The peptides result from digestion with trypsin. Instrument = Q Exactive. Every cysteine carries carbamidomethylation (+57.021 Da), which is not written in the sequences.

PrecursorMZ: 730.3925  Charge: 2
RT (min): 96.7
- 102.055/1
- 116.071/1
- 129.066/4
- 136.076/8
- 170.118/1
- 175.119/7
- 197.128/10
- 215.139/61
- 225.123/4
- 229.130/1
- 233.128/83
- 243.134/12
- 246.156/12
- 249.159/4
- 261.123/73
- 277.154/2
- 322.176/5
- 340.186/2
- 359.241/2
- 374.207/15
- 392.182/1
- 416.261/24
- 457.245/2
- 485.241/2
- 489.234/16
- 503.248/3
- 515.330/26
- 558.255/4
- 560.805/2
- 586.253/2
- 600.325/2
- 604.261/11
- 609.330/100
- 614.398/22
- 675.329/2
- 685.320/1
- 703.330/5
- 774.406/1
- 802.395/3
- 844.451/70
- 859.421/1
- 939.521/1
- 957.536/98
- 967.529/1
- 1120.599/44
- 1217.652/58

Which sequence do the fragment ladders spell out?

From precursor m/z 730.3925 and charge 2+, the neutral mass comes to 1458.770 Da.

y ions: C-terminus first, starting mass water plus a proton (19.018):
y1 175.119: +156.101 = R
y2 246.156: +71.037 = A
y3 359.241: +113.085 = L/I
y4 416.261: +57.020 = G
y5 515.330: +99.069 = V
y6 614.398: +99.068 = V
y8 844.451: +230.053 = a gap consistent with D + D
y9 957.536: +113.085 = L/I
y10 1120.599: +163.063 = Y
y11 1217.652: +97.053 = P
Gap from the last y ion to MH+: 242.13 = possibly E + L/I, or K + N

b-ion ladder, read starting at the N-terminus, from a single proton (1.007):
b2 243.134: +242.127 = possibly E + L/I, or K + N
b3 340.186: +97.052 = P
b4 503.248: +163.062 = Y

From these steps alone: [242.127]PYL[230.053]VVGLAR. I and L are not distinguished.

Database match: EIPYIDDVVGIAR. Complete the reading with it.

242.127: EI, 242.127 by calculation
230.053: DD, 230.054 by calculation
Total: 1458.772 Da calculated, 1458.770 Da from the precursor.

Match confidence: near certain, 99%
Assigned peaks:
mz,ion
102.06,a1
136.08,Imm-Y
175.12,y1
215.14,a2
225.12,b2-H2O
229.13,y2-NH3
233.13,internal-PY-CO
243.13,b2
246.16,y2
249.16,internal-YI-CO
261.12,internal-PY
277.15,internal-YI
322.18,b3-H2O
340.19,b3
359.24,y3
374.21,internal-IPY
392.18,internal-YID
416.26,y4
485.24,b4-H2O
489.23,internal-PYID
503.25,b4
515.33,y5
560.81,y10++
600.33,y11-H2O++
604.26,internal-PYIDD
609.33,y11++
614.40,y6
703.33,internal-PYIDDV
844.45,y8
939.52,y9-H2O
957.54,y9
1120.60,y10
1217.65,y11